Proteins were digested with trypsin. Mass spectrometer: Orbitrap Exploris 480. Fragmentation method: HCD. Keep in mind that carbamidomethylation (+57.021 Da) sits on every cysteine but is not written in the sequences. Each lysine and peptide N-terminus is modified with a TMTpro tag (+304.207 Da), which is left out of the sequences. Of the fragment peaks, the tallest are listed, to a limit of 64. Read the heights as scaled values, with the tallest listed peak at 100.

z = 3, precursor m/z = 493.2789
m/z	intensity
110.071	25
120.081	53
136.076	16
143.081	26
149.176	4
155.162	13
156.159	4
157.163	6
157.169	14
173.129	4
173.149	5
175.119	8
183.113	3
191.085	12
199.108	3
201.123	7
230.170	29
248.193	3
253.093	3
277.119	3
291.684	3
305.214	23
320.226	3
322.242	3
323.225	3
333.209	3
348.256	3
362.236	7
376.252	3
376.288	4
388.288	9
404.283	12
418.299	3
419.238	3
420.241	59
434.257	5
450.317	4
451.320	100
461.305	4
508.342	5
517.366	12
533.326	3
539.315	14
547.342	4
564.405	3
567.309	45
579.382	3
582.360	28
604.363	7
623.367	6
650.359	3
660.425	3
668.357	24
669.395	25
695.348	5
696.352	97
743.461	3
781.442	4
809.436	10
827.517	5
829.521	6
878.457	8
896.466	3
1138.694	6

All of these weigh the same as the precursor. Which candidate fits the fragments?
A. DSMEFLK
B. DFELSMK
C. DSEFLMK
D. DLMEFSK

Answer: B
b and y ion matches: 3 for A, 9 for B, 5 for C and 3 for D.

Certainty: near certain, 99%
Ions assigned:
- y1, 451.32
- y2, 582.36
- y2++, 291.68
- y3, 669.40
- b1, 420.24
- b2, 567.31
- b3, 696.35
- b4, 809.44
- b5, 896.47
- b5-H2O, 878.46
- a2, 539.32
- a3, 668.36
- a4, 781.44
- int(LS-CO), 173.13
- int(LS-H2O), 183.11
- int(LS), 201.12
- int(FE), 277.12
- immonium F, 120.08
- intact tag, 305.21